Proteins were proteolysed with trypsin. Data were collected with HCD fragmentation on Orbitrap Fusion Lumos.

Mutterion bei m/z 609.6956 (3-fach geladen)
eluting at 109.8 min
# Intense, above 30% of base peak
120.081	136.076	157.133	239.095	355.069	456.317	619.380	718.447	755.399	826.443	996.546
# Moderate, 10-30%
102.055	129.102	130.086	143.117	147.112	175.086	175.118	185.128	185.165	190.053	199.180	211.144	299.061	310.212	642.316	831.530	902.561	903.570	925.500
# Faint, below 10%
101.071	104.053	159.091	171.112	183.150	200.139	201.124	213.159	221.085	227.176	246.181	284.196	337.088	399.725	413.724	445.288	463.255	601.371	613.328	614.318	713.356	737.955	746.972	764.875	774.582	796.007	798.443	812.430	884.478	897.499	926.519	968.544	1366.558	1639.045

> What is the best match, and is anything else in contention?
LADRADLAVAIVYPLVK (secure)

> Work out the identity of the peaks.
147.112 y1, 246.181 y2, 456.317 y4, 619.380 y5, 718.447 y6, 831.530 y7, 902.561 y8, 185.128 b2, 642.316 b6, 755.399 b7, 826.443 b8, 413.724 b8++, 925.500 b9, 463.255 b9++, 996.546 b10, 129.102 y1-H2O, 130.086 y1-NH3, 157.133 a2, 798.443 a8, 968.544 a10, 143.117 internal AV-CO, 171.112 internal AV, 183.150 internal PL-CO, 185.165 internal IV-CO, 211.144 internal PL, 213.159 internal IV, 284.196 internal LAV, 310.212 internal PLV, 136.076 imm(Y), 903.570 y8 isotope